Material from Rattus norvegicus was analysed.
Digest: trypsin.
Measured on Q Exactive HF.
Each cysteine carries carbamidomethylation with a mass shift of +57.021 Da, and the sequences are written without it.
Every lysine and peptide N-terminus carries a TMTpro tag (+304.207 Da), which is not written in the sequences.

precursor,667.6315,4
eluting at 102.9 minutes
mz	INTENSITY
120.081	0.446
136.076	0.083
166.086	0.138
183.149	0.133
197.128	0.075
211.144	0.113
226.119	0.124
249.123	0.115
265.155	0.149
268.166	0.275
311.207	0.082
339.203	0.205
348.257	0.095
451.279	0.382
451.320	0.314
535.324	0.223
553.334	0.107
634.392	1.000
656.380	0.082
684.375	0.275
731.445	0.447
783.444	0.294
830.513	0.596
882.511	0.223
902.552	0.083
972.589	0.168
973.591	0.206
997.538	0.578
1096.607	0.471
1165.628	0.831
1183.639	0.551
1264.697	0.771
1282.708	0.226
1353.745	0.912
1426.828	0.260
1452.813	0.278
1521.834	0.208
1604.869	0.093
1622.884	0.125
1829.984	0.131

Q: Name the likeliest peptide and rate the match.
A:
* QNHVVDVSVAVSTPAGLITPIVF [0.99]

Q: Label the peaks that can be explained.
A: b10 = 1353.75; b8-H2O = 1165.63; b9-H2O = 1264.70; b6 = 997.54; b8 = 1183.64; b7 = 1096.61; immonium F = 120.08; b4 = 783.44; b11 = 1452.81; b3 = 684.38; b9 = 1282.71; b5 = 882.51; b12-H2O = 1521.83; internal PAGL = 339.20; y2 = 265.16; y1 = 166.09; internal PI-CO = 183.15; b13-H2O = 1622.88; internal PAG = 226.12; internal PI = 211.14; internal PAGLIT = 553.33; a3 = 656.38